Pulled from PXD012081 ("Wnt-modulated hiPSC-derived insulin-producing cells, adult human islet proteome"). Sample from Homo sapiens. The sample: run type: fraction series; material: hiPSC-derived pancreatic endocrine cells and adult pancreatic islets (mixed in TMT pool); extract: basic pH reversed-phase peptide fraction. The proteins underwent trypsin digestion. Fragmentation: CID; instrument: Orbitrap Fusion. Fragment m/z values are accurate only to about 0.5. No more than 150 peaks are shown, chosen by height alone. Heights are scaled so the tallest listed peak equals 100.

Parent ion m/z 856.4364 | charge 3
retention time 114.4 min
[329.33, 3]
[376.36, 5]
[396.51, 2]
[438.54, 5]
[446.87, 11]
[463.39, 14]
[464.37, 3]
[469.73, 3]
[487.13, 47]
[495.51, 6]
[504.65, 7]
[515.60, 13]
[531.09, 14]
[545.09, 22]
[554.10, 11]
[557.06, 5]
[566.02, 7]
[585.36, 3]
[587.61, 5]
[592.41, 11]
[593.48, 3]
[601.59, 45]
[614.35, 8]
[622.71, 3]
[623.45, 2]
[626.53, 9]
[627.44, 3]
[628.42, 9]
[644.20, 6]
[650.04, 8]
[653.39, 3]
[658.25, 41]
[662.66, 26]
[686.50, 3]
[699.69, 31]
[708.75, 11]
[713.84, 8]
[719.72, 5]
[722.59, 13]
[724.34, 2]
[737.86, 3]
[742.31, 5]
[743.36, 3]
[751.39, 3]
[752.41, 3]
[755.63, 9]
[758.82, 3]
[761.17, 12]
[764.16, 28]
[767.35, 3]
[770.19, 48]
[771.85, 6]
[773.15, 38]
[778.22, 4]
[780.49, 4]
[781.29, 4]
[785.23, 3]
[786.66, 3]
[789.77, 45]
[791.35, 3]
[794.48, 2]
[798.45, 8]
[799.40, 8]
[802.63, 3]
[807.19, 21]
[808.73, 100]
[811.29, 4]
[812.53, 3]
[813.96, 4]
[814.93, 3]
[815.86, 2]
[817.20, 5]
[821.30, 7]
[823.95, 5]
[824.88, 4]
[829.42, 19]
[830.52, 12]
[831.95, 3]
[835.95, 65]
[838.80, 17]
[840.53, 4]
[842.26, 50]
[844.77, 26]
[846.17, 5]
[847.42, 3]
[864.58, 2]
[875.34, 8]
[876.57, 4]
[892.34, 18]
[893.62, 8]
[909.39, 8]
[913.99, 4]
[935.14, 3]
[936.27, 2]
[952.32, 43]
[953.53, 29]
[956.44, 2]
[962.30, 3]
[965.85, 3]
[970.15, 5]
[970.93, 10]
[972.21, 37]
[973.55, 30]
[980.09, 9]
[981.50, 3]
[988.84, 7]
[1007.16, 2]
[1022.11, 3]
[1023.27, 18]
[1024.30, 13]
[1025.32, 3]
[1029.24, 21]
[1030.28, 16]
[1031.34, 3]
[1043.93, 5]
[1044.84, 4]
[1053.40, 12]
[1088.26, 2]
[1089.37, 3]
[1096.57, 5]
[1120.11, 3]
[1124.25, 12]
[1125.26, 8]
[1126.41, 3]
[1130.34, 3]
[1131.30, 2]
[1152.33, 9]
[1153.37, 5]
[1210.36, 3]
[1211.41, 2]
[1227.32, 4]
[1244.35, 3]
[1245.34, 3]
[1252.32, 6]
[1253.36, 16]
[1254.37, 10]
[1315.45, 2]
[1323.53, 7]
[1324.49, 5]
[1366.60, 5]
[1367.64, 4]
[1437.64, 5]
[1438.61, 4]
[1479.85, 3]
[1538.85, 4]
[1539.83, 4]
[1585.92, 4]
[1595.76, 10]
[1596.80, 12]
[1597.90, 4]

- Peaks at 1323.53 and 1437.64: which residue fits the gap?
  The peaks are 114.11 apart, matching asparagine (N) with residue mass 114.04.

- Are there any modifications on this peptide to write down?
  Yes, the following: a TMT 6/10/11-plex tag on the N-terminus, oxidation on M5, oxidation on M6 and a TMT 6/10/11-plex tag on K19.

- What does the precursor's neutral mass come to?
  2566.287 Da, the result of (m/z minus 1.00728) times 3.

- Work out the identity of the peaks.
  329.33	b1
376.36	y1
463.39	y2
464.37	y2 isotope
487.13	y6++
515.60	y7++
592.41	y3
593.48	y3 isotope
658.25	y10++
662.66	b10++
722.59	y11++
770.19	b12++
789.77	b13-H2O++
791.35	b5
798.45	b13++
875.34	y5
972.21	y6
1053.40	b17++
1323.53	b10
1324.49	b10 isotope
1437.64	b11
1438.61	b11 isotope
1538.85	b12
1539.83	b12 isotope
1595.76	b13
1596.80	b13 isotope

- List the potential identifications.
  (tmt)-VSLDM(ox)M(ox)SVQANTGPPWESK(tmt) (very strong, 99%)

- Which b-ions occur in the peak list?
  b1, b5, b10, b11, b12, b13 and b17.

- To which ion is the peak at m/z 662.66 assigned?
  The m/z 662.66 peak is b10++, meaning the first 10 residues (VSLDMMSVQA), charge 2+.

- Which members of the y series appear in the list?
  y1, y2, y3, y5, y6, y7, y10 and y11.

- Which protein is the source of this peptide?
  Protein O-glucosyltransferase 2 (POGLUT2, Q6UW63), residues 283 to 301.